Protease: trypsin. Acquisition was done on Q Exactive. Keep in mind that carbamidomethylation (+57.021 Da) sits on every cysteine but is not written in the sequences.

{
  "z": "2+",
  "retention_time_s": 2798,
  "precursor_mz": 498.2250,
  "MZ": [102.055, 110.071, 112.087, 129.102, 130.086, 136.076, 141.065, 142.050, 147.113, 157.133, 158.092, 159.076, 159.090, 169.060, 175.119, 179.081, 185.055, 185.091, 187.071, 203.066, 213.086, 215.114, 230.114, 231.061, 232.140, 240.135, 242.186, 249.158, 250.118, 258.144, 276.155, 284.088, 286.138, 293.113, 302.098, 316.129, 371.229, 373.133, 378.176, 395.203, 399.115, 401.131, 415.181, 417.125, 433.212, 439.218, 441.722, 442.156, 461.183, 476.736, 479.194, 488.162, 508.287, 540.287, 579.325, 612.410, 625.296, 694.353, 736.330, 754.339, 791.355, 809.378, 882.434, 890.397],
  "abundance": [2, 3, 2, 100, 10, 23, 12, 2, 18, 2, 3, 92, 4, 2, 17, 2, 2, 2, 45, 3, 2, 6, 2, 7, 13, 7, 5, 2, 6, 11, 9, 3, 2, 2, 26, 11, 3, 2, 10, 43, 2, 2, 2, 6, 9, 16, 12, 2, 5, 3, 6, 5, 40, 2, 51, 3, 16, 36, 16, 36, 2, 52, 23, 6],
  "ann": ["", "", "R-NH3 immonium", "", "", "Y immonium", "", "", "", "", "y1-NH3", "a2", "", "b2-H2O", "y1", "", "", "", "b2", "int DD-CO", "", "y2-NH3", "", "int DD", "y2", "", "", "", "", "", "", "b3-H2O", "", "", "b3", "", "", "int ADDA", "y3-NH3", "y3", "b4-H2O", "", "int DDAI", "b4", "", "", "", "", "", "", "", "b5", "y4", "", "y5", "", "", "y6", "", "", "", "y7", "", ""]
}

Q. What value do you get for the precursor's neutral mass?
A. With 1.00728 as the proton mass, (m/z − 1.00728) × 2 = 994.435 Da.

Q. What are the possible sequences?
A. DADDAIYGR (99%)

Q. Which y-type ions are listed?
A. y1, y2, y3, y4, y5, y6 and y7.

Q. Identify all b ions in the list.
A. b2, b3, b4 and b5.

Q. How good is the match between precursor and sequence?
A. The m/z should be 498.2251 in theory, so the error is -0.1 ppm.

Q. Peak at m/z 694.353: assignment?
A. It is y6 at m/z 694.353: the last 6 residues (DAIYGR), charge 1+.